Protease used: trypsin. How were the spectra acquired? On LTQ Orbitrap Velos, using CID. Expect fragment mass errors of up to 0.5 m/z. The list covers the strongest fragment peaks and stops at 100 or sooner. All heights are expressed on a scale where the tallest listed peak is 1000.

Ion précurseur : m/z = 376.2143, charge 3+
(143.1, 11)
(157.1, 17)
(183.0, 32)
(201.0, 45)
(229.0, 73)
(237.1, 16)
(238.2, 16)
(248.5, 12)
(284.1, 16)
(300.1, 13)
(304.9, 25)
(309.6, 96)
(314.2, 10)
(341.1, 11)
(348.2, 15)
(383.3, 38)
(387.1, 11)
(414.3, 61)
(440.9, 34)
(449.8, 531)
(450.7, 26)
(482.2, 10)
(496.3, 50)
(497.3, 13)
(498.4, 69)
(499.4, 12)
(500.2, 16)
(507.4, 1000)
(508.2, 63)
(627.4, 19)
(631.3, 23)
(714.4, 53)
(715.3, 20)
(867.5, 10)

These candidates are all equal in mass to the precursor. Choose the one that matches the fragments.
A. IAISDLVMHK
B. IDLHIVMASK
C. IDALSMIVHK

(C)
Totals of matched b and y ions: 5 for A, 4 for B and 14 for C.

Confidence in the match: 0.99
Assignments:
* 201.0 = a2
* 229.0 = b2
* 383.3 = y3
* 414.3 = y7²⁺
* 440.9 = y8-H2O²⁺
* 449.8 = y8²⁺
* 496.3 = y4
* 497.3 = y4 13C
* 498.4 = y9-H2O²⁺
* 500.2 = b5
* 507.4 = y9²⁺
* 627.4 = y5
* 631.3 = b6
* 714.4 = y6
* 715.3 = y6 13C